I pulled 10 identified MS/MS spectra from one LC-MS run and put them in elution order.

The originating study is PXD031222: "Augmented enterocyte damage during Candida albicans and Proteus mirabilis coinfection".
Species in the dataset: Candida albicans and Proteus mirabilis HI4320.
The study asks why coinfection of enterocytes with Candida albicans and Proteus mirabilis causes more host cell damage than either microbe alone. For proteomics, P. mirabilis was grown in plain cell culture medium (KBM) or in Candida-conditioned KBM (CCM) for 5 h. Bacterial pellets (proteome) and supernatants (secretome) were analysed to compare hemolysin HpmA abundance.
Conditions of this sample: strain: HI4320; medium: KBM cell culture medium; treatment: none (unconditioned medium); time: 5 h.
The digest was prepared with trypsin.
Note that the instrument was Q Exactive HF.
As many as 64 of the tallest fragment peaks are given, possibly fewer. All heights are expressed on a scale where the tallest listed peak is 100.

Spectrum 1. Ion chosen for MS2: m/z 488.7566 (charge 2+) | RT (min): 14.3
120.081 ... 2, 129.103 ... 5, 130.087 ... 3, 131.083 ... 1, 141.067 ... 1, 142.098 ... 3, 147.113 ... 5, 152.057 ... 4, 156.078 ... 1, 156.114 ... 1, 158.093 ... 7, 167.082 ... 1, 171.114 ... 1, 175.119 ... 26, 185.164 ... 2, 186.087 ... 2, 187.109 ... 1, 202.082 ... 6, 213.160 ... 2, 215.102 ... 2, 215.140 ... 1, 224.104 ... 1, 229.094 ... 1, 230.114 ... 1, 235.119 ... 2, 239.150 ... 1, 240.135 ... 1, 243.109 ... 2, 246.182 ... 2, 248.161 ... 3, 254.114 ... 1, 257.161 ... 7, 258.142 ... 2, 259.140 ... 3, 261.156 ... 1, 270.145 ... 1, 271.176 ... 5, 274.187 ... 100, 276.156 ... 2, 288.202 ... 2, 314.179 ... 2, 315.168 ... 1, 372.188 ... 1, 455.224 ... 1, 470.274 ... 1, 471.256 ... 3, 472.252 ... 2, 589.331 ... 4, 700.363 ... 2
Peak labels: 147.11: y1, 248.16: y2, 589.33: y6, 129.10: y1-H2O, 130.09: y1-NH3, 258.14: y5-NH3 2+, 700.36: y7-NH3, 141.07: b2-H2O, 131.08: a2
Peptide: GTTQGGNITK, strong
Mods: none
Backbone bonds with an ion: 3 of 9
From protein: Acyl-[acyl-carrier-protein]--UDP-N-acetylglucosamine O-acyltransferase (lpxA, B4F258)
Observed mass: 975.499 Da

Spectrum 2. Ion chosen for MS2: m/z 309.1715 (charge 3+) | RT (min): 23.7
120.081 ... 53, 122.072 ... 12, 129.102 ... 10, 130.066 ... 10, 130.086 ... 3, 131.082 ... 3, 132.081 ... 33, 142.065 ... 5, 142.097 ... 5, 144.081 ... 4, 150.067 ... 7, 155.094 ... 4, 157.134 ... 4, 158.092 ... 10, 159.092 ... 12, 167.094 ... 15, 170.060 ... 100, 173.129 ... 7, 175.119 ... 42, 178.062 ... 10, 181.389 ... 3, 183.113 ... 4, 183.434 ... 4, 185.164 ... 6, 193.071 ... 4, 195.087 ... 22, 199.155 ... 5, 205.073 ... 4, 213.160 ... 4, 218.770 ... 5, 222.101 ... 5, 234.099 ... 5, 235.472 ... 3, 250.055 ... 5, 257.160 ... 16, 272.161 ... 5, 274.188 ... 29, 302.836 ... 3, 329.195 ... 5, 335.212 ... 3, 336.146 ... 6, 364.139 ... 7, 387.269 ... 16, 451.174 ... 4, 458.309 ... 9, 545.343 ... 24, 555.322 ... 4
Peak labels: 175.12: y1, 274.19: y2, 387.27: y3, 458.31: y4, 545.34: y5, 158.09: y1-NH3, 257.16: y2-NH3, 272.16: int. SAI, 159.09: imm. W
Peptide: WGHSAIVR, very strong
Mods: none
Backbone bonds with an ion: 5 of 7
From protein: Phospho-2-dehydro-3-deoxyheptonate aldolase (aroG, B4ESS9)
Observed mass: 924.493 Da

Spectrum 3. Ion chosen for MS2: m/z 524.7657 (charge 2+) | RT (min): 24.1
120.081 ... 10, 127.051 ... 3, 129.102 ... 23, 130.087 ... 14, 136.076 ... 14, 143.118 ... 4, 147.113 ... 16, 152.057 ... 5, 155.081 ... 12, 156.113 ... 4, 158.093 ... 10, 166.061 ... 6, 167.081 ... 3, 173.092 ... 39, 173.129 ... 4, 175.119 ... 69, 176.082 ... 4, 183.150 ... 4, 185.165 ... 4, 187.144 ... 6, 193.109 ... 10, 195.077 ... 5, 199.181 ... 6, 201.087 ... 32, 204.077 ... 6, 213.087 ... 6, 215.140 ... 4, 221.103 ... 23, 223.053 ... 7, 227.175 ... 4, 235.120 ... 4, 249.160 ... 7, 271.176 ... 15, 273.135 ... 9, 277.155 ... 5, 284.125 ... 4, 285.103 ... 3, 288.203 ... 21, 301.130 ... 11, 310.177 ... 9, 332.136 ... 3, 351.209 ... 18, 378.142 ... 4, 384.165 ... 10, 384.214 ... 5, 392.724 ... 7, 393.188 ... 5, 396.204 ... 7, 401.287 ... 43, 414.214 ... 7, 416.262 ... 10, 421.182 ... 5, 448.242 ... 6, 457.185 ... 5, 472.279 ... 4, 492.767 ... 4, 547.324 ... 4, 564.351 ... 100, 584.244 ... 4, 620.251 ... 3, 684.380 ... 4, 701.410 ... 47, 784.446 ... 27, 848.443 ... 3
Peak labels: 175.12: y1, 288.20: y2, 401.29: y3, 564.35: y4, 701.41: y5, 351.21: y5 2+, 848.44: y6, 201.09: b2, 158.09: y1-NH3, 271.18: y2-NH3, 547.32: y4-NH3, 684.38: y5-NH3, 784.45: y6-CH4SO, 284.13: b3-CH4SO, 421.18: b4-CH4SO, 584.24: b5-CH4SO, 173.09: a2, 492.77: precursor-CH4SO 2+, 199.18: int. II-CO, 227.18: int. II, 249.16: int. YI-CO, 273.14: int. HY-CO, 277.16: int. YI, 285.10: int. M(+15.99)H, 301.13: int. HY, 414.21: int. HYI, 136.08: imm. Y
Peptide: AEM(+15.99)HYIIR, very strong
Mods: oxidation on M3
Backbone bonds with an ion: 6 of 7
From protein: Peptidase T (pepT, B4EVF6)
Observed mass: 1047.517 Da

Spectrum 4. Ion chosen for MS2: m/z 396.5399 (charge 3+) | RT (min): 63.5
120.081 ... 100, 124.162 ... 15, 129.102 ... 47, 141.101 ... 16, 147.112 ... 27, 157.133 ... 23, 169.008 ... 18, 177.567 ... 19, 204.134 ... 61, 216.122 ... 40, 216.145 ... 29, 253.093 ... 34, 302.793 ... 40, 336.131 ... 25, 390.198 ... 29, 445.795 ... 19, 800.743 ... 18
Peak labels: 147.11: y1, 204.13: y2, 390.20: y4, 253.09: b2, 129.10: y1-H2O, 336.13: b3-H2O, 120.08: imm. F
Peptide: DHTLFALADGK, strong
Mods: none
Backbone bonds with an ion: 4 of 10
From protein: Large ribosomal subunit protein bL27 (rpmA, B4F2A7)
Observed mass: 1186.598 Da

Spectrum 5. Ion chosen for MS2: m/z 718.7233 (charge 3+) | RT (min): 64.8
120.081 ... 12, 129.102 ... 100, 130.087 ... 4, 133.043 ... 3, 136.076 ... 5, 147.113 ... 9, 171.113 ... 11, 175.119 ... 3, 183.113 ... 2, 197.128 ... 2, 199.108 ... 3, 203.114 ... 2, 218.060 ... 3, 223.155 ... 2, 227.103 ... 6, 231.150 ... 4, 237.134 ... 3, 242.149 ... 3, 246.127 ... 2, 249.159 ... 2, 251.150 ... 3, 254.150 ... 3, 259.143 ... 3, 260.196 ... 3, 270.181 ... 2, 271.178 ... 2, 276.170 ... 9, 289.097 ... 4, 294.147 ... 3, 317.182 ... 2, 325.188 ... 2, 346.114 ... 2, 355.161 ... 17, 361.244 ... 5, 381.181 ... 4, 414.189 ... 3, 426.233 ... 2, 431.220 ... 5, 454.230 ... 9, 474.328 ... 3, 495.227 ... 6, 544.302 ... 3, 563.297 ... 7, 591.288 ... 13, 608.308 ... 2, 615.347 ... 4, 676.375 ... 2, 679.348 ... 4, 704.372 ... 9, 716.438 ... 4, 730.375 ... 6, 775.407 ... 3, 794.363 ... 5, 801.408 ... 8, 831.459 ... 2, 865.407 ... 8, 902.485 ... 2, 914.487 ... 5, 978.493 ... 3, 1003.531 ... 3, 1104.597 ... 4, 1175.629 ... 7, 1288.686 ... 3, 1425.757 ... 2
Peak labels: 147.11: y1, 260.20: y2, 361.24: y3, 474.33: y4, 716.44: y6, 831.46: y7, 902.49: y8, 1003.53: y9, 1104.60: y10, 1175.63: y11, 1288.69: y12, 1425.76: y13, 276.17: b2, 129.10: y1-H2O, 130.09: y1-NH3, 704.37: y13-H2O 2+, 259.14: b2-NH3, 355.16: int. PEQ, 454.23: int. PEQV, 591.29: int. PEQVH, 120.08: imm. F
Peptide: FKPEQVHIATTADNQLTIK, very strong
Mods: none
Backbone bonds with an ion: 13 of 18
From protein: Nicotinate phosphoribosyltransferase (pncB, B4EVC0)
Observed mass: 2153.148 Da
Probable co-eluting peptide: LGAGC(+57.02)LADAINSM(+15.99)K [z=2] - 171.11: b2, 242.15: b3, 294.15: y2, 381.18: y3, 608.31: y5, 679.35: y6, 865.41: y8, 978.49: y9

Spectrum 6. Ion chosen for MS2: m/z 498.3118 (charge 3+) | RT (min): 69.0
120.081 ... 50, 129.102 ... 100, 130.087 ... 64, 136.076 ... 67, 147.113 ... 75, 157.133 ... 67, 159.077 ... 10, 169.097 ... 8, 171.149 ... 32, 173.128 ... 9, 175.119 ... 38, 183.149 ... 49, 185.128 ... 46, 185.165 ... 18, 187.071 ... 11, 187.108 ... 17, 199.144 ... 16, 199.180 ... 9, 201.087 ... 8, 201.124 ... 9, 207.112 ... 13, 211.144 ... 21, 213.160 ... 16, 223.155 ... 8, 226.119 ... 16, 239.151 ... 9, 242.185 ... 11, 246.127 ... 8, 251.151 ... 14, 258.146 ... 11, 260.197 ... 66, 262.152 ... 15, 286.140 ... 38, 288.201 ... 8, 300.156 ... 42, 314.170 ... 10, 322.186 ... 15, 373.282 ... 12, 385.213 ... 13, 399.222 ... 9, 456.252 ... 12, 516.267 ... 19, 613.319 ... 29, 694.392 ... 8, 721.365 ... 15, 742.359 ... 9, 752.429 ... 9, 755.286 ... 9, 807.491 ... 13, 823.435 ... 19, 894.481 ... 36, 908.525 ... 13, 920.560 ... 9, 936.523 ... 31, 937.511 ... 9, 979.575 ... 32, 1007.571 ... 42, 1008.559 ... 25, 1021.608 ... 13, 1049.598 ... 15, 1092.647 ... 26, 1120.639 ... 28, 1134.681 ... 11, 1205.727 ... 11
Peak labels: 147.11: y1, 260.20: y2, 373.28: y3, 185.13: b2, 314.17: b3, 1007.57: b10, 1120.64: b11, 129.10: y1-H2O, 130.09: y1-NH3, 242.19: y2-H2O, 157.13: a2, 979.58: a10, 1092.65: a11, 300.16: int. AEV
Peptide: IAEVRPQVGGIILK, strong
Mods: none
Backbone bonds with an ion: 6 of 13
From protein: Multidrug efflux protein (acrA, B4EU70)
Observed mass: 1491.914 Da
Probable co-eluting peptide: VVPIGPMHITSDEPGHFR [z=4] - 175.12: y1, 199.14: b2, 322.19: y2, 516.27: y4, 613.32: y5, 694.39: b7, 742.36: y6

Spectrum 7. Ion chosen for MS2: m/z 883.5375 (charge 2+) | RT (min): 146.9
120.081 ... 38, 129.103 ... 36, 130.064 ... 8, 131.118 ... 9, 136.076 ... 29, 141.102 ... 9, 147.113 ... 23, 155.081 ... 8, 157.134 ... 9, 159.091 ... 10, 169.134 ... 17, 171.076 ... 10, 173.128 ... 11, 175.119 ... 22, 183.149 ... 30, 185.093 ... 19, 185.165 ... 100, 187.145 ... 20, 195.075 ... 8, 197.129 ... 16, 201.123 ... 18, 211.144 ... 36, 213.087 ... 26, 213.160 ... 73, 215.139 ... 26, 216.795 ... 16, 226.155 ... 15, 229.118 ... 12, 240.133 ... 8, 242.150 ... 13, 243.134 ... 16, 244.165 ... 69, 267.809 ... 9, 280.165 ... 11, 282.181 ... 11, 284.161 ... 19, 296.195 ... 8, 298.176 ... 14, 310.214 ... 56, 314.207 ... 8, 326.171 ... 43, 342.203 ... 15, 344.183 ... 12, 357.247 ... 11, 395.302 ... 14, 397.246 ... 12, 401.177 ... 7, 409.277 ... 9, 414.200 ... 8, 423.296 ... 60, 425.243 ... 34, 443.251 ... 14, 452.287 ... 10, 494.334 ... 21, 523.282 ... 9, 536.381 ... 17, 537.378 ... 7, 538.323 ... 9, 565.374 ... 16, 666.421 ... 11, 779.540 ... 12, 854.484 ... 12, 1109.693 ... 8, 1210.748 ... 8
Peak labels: 147.11: y1, 244.17: y2, 357.25: y3, 779.54: y7, 1109.69: y11, 1210.75: y12, 213.16: b2, 342.20: b3, 443.25: b4, 129.10: y1-H2O, 226.16: y2-H2O, 425.24: b4-H2O, 538.32: b5-H2O, 185.17: a2, 314.21: a3, 240.13: int. AAP, 282.18: int. API, 310.21: int. PIV, 326.17: int. IET-H2O, 344.18: int. IET, 423.30: int. PIVL, 536.38: int. PIVLI
Peptide: VIETLTSTAAPIVLIPK, very strong
Mods: none
Backbone bonds with an ion: 9 of 16
From protein: Carbamoyltransferase HypF (hypF, B4EXU0)
Observed mass: 1765.060 Da

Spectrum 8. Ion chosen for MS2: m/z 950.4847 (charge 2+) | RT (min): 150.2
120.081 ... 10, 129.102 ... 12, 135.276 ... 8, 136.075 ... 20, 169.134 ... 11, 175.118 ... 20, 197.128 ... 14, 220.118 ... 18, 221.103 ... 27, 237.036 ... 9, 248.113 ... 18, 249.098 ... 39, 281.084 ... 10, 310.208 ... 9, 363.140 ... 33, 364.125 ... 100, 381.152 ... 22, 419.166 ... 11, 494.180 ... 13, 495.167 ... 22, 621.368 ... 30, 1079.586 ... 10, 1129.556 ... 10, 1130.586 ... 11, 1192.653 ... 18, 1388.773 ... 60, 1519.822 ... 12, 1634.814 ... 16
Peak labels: 175.12: y1, 621.37: y5, 1079.59: y9, 1192.65: y10, 1388.77: y12, 1519.82: y13, 1634.81: y14, 381.15: b3, 248.11: b2-H2O, 249.10: b2-NH3, 363.14: b3-H2O, 364.13: b3-NH3, 494.18: b4-H2O, 495.17: b4-NH3, 169.13: int. PV-CO, 197.13: int. PV, 136.08: imm. Y
Peptide: QHDMPVLTIEDLVAYR, strong
Mods: none
Backbone bonds with an ion: 7 of 15
From protein: 3,4-dihydroxy-2-butanone 4-phosphate synthase (ribB, B4EW41)
Observed mass: 1898.955 Da

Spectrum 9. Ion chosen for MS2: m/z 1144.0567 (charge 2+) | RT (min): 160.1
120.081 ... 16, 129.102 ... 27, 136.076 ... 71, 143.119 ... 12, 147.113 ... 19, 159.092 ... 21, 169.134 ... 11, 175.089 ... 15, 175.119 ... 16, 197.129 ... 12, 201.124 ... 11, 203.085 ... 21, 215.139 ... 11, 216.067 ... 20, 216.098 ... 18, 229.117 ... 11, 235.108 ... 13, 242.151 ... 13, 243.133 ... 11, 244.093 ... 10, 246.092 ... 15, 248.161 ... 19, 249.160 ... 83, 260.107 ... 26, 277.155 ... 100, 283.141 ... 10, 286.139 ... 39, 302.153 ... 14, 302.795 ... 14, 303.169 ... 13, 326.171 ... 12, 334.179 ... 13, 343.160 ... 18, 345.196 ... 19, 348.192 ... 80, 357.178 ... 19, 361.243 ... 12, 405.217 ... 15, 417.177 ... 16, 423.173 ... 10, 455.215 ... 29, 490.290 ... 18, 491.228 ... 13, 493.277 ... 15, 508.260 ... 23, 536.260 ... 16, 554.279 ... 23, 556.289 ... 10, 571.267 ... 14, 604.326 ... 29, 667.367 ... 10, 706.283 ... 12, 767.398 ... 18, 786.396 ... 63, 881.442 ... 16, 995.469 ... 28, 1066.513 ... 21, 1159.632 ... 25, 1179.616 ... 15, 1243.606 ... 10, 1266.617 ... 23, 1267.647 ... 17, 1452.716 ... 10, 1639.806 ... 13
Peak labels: 147.11: y1, 248.16: y2, 361.24: y3, 490.29: y4, 604.33: y5, 767.40: y6, 881.44: y7, 995.47: y8, 1066.51: y9, 1179.62: y10, 1266.62: y11, 1452.72: y12, 277.16: b2, 348.19: b3, 536.26: b5, 129.10: y1-H2O, 249.16: a2, 508.26: a5, 175.09: int. AM-CO, 197.13: int. LT-H2O, 201.12: int. SL, 203.09: int. AM, 215.14: int. LT, 216.10: int. NE-CO, 229.12: int. ID, 235.11: int. YA, 243.13: int. EL, 244.09: int. NE, 260.11: int. AMG, 286.14: int. GID, 302.15: int. MGI, 357.18: int. NEL, 423.17: int. YAMG, 136.08: imm. Y, 159.09: imm. W
Peptide: LYAMGIDAWSLANNYNELTK, very strong
Mods: none
Backbone bonds with an ion: 15 of 19
From protein: Lipoprotein (PMI3692, B4EXP2)
Observed mass: 2286.099 Da

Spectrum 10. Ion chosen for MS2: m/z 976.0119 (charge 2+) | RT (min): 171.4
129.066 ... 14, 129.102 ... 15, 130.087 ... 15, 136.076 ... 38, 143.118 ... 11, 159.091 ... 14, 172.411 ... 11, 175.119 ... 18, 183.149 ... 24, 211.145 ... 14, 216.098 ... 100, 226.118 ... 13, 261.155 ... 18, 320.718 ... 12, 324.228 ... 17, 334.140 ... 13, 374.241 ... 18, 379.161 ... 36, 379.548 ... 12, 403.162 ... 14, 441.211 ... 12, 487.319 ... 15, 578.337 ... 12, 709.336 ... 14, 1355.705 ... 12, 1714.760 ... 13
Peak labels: 261.16: y2, 374.24: y3, 487.32: y4, 216.10: b2, 379.16: b3, 129.10: y1-H2O, 130.09: y1-NH3, 1355.71: y11-NH3, 403.16: int. SEW, 136.08: imm. Y, 159.09: imm. W
Peptide: TNYISEWIENITLINK, strong
Mods: none
Backbone bonds with an ion: 5 of 15
From protein: Phosphotransferase RcsD (rsbA, B4EZ26)
Observed mass: 1950.009 Da